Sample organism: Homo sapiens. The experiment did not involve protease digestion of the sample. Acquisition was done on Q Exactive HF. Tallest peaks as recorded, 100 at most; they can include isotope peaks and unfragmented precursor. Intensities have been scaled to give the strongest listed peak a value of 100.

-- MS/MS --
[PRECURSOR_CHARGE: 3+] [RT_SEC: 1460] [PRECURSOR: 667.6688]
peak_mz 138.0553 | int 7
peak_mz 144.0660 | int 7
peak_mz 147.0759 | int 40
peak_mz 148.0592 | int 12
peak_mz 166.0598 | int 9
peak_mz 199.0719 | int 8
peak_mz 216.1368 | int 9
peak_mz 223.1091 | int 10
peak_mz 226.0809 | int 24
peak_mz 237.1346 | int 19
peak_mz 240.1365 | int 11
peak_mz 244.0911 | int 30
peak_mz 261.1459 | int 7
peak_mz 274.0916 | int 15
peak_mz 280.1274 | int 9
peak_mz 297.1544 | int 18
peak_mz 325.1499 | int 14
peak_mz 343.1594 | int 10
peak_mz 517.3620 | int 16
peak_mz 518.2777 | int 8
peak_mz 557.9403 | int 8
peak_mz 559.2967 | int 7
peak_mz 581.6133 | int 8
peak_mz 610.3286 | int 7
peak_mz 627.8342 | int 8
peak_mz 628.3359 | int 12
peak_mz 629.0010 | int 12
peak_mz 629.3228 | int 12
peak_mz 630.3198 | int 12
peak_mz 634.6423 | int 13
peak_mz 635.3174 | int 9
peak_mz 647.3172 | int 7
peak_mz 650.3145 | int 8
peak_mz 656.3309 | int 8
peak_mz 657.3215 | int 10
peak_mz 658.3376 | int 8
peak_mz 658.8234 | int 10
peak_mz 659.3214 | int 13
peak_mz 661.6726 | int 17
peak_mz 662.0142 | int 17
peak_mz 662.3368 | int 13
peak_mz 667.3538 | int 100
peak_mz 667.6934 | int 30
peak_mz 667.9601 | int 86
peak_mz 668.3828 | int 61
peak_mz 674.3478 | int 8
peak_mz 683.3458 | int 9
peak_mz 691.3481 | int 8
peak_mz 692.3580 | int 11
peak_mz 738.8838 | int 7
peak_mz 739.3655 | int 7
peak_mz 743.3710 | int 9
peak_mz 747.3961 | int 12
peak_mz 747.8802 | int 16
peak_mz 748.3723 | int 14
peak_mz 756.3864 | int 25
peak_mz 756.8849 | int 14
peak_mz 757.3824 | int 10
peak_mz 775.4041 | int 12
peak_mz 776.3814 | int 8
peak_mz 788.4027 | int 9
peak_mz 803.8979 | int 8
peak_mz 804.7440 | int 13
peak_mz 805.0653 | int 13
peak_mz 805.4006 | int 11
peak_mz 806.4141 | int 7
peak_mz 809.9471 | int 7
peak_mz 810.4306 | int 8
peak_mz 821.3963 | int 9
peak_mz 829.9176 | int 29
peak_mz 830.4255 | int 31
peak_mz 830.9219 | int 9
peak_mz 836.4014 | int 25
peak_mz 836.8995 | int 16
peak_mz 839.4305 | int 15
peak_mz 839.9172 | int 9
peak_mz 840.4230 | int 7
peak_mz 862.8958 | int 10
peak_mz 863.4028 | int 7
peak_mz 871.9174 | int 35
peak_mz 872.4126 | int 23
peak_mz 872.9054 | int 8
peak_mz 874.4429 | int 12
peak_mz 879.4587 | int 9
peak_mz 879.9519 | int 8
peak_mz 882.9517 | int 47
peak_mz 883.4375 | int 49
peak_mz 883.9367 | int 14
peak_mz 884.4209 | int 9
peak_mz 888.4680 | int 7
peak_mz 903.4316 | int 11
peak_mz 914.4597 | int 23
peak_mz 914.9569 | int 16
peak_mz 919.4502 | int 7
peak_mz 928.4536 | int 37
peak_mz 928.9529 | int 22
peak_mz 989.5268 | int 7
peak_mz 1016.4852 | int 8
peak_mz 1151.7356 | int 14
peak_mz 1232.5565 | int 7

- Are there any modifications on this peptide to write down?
  No, none.

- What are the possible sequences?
  ENVFQEHQTLKEKELE (99%)

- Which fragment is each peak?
  830.4255,y13++ M+1
244.0911,b2
829.9176,y13++
756.3864,y12++
226.0809,b2-H2O
661.6726,parent-H2O+++
747.8802,y12-NH3++
325.1499,b3-H2O
756.8849,y12++ M+1
629.3228,y5-H2O
775.4041,y6
148.0592,y1
692.3580,y11++
343.1594,b3
757.3824,y12++ M+2
683.3458,y11-H2O++
879.4587,y14++
821.3963,y13-NH3++
830.9219,y13++ M+2
518.2777,y4
627.8342,y10++
989.5268,y8
261.1459,y2
647.3172,y5
806.4141,b13++
559.2967,y9++

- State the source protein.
  Src substrate cortactin (CTTN, Q14247), residues 60 to 75.